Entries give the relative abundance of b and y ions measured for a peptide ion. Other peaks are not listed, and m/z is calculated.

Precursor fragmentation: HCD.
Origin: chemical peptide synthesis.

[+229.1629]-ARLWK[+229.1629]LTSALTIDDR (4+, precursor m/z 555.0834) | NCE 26
  175.119   15 y1
  290.146   57 y2
  405.173   2 y3
  443.292   1 b7+++
  472.303   2 b8+++
  495.982   3 b9+++
  518.257   2 y4
  533.676   10 b10+++
  567.359   9 b11+++
  605.054   2 b12+++
  619.305   4 y5
  643.396   100 b13+++
  681.738   16 b14+++
  743.469   1 b9++
  800.011   1 b10++

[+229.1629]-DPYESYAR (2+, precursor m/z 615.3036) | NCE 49
  175.119   100 y1
  246.156   9 y2
  345.197   95 b1
  409.219   4 y3
  442.250   23 b2
  496.251   16 y4
  605.313   17 b3
  625.294   2 y5
  734.356   14 b4
  788.357   4 y6
  821.388   4 b5
  885.410   15 y7

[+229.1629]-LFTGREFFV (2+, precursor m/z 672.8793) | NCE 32
  265.155   8 y2
  343.254   100 b1
  402.750   8 b5++
  467.271   8 b6++
  540.806   8 b7++
  1002.504   8 y8

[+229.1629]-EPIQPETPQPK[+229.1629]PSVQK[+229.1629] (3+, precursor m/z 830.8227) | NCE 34
  359.213   100 b1
  376.276   16 y1
  394.247   3 y5++
  456.266   5 b2
  504.334   8 y2
  569.350   21 b3
  603.403   3 y3
  621.403   82 y7++
  690.435   5 y4
  697.408   58 b4
  733.958   45 y9++
  784.482   16 y10++
  787.488   84 y5
  852.490   21 b11++
  897.530   53 y12++
  923.504   13 b6
  1024.551   16 b7
  1058.096   3 b15++
  1066.628   21 y15++
  1241.798   21 y7
  1249.663   5 b9
  1346.715   5 b10
  1466.910   8 y9

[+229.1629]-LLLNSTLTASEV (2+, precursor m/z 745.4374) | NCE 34
  247.129   10 y2
  334.161   13 y3
  343.254   12 b1
  456.338   13 b2
  569.422   24 b3
  683.465   38 b4
  770.497   39 b5
  871.545   100 b6
  984.629   61 b7
  1085.677   26 b8
  1156.714   12 b9
  1243.746   13 b10

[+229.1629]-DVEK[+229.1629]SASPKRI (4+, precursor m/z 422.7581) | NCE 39
  132.102   2 y1
  257.179   28 y4++
  288.203   10 y2
  300.695   5 y5++
  345.197   54 b1
  416.298   22 y3
  444.266   78 b2
  465.787   100 b4++
  509.303   69 b5++
  513.351   68 y4
  544.821   23 b6++
  573.308   19 b3
  588.337   6 b7++
  600.383   26 y5
  671.420   8 y6
  672.414   4 y10++
  758.452   8 y7

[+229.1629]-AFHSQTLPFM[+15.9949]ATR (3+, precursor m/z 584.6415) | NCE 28
  175.119   13 y1
  276.167   1 y2
  293.171   37 b3++
  301.207   10 b1
  336.687   31 b4++
  347.204   4 y3
  369.684   25 y6++
  400.716   46 b5++
  426.226   3 y7++
  448.276   43 b2
  451.240   50 b6++
  494.239   4 y4
  507.782   13 b7++
  585.335   62 b3
  629.843   3 b9++
  641.308   10 y5
  672.367   21 b4
  738.360   100 y6
  800.425   7 b5
  851.444   13 y7
  901.473   7 b6
  952.492   19 y8
  1014.557   7 b7
  1080.551   4 y9
  1167.583   3 y10